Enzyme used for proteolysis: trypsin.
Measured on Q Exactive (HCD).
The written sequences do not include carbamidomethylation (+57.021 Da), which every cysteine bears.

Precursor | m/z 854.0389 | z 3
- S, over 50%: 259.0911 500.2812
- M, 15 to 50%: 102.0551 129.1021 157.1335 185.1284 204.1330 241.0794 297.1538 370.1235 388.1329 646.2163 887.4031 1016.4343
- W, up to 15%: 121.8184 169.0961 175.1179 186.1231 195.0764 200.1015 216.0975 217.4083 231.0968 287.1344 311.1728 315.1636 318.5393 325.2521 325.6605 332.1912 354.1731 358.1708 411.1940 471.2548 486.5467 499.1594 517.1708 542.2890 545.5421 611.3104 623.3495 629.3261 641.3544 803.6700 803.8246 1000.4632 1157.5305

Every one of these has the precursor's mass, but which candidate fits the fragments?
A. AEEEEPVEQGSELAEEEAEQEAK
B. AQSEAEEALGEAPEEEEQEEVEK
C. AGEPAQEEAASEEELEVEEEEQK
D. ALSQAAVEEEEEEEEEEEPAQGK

Choice D (ALSQAAVEEEEEEEEEEEPAQGK). Tally of matched b and y ions: 0 for A, 2 for B, 0 for C and 12 for D.

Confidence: 0.99
Fragment annotation:
102.0551  imm E
129.1021  y1-H2O
157.1335  a2
185.1284  b2
186.1231  y2-H2O
204.1330  y2
287.1344  internal SQA
297.1538  internal PAQ
315.1636  y6++
332.1912  y3
354.1731  internal PAQG
358.1708  internal SQAA
370.1235  internal EEE-H2O
388.1329  internal EEE
471.2548  b5
500.2812  y5
517.1708  internal EEEE
542.2890  b6
611.3104  y6-H2O
623.3495  b7-H2O
629.3261  y6
641.3544  b7
887.4031  y8
1016.4343  y9
1157.5305  b11